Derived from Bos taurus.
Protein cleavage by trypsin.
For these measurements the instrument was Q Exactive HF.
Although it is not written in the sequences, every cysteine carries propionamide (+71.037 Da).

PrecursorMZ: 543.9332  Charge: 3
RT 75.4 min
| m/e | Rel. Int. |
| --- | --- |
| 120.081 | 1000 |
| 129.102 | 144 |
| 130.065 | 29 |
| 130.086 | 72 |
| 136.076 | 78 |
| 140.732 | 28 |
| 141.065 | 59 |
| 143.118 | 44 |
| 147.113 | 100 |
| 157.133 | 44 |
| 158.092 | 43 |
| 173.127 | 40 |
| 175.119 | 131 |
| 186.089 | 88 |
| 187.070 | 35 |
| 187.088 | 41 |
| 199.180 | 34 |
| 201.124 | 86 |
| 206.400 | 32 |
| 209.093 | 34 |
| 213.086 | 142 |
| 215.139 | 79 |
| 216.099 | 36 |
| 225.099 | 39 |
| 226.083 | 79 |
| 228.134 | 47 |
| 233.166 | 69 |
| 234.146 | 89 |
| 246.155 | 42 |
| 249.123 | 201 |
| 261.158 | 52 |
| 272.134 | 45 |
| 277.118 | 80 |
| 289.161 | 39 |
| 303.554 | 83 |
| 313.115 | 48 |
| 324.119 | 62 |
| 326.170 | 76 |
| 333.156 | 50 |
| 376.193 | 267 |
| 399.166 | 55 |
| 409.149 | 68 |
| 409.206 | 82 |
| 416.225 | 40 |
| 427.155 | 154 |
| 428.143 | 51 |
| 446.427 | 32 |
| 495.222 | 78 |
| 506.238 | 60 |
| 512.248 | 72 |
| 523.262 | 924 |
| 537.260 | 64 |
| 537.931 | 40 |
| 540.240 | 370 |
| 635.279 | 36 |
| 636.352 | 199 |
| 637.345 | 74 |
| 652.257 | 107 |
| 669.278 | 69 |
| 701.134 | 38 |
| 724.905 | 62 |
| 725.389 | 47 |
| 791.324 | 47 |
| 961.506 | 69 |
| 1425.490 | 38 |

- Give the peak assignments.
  [(175.119, "y1"), (289.161, "y2"), (376.193, "y3"), (523.262, "y4"), (636.352, "y5"), (961.506, "y8"), (226.083, "b2"), (313.115, "b3"), (427.155, "b4"), (540.240, "b5"), (669.278, "b6"), (158.092, "y1-NH3"), (272.134, "y2-NH3"), (506.238, "y4-NH3"), (537.260, "y9-NH3 2+"), (409.149, "b4-H2O"), (652.257, "b6-NH3"), (512.248, "a5"), (537.931, "prec-H2O 3+"), (213.086, "internal-PD"), (228.134, "internal-NI"), (233.166, "internal-IF-CO"), (261.158, "internal-IF"), (326.170, "internal-PDL"), (120.081, "Imm-F")]

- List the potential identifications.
  [Gln->pyro-Glu]-QNSNIEPDLIFSNR
Match probability: 99%

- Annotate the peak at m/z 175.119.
  m/z 175.119 represents y1, namely the last residue (R), charge 1+.

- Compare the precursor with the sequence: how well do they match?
  The theoretical m/z is 543.9338, which gives an error of -1.0 ppm.

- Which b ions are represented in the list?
  b2, b3, b4, b5 and b6.